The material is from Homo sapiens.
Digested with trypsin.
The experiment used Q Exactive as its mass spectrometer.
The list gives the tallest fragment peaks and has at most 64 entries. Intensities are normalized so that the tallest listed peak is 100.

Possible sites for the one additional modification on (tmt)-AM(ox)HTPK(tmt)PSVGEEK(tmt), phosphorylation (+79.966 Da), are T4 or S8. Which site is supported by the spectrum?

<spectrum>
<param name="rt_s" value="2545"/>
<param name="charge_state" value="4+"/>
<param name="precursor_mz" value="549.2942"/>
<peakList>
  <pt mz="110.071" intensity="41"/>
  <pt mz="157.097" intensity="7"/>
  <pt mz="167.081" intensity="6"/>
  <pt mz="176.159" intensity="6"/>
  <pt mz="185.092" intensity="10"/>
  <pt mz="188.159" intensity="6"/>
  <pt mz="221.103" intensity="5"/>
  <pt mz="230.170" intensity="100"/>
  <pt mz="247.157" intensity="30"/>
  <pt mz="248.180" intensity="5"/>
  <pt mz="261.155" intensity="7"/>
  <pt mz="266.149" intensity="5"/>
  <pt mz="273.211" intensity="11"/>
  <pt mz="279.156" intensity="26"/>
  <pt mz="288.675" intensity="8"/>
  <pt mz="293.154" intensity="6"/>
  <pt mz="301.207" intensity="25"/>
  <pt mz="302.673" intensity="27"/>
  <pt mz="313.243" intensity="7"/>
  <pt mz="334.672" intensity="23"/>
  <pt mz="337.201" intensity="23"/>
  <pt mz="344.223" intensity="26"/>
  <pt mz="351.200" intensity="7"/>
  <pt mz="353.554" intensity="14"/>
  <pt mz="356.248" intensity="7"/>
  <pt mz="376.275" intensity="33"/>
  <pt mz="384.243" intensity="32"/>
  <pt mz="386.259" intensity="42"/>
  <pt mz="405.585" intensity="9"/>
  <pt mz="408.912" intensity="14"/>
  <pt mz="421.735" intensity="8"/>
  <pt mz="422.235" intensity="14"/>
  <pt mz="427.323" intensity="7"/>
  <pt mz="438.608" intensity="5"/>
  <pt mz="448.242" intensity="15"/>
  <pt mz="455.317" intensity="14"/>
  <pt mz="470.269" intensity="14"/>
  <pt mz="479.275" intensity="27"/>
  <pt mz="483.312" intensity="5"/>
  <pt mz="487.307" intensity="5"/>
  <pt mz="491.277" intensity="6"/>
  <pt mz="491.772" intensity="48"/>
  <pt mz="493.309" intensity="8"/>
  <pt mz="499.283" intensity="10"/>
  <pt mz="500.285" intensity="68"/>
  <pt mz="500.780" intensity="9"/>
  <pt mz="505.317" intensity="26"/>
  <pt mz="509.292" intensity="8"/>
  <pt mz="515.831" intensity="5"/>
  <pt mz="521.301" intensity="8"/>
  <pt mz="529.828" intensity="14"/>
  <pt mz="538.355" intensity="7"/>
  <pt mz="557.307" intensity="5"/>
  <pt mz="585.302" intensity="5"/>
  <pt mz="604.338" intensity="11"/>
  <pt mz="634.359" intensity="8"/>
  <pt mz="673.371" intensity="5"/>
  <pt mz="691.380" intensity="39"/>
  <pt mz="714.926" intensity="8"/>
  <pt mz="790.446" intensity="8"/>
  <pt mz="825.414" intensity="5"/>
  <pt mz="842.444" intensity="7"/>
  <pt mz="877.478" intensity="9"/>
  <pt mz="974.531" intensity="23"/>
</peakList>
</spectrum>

The residue carrying it is T4: (tmt)-AM(ox)HT(ph)PK(tmt)PSVGEEK(tmt). Looking at y9++ at 714.926, y6 at 877.478 and y7 at 974.531, the match is with T4, not with S8.

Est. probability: 99%
Ions assigned: [(230.170, "tag ion"), (110.071, "H immonium"), (691.380, "y4"), (376.275, "y1"), (384.243, "b2-CH4SO"), (505.317, "y2"), (301.207, "b1"), (334.672, "b4-H3PO4++"), (974.531, "y7"), (448.242, "b2"), (273.211, "a1"), (877.478, "y6"), (634.359, "y3"), (714.926, "y9++"), (521.301, "b3-CH4SO"), (790.446, "y5"), (293.154, "b3++"), (585.302, "b3"), (487.307, "y2-H2O"), (557.307, "a3"), (673.371, "y4-H2O")]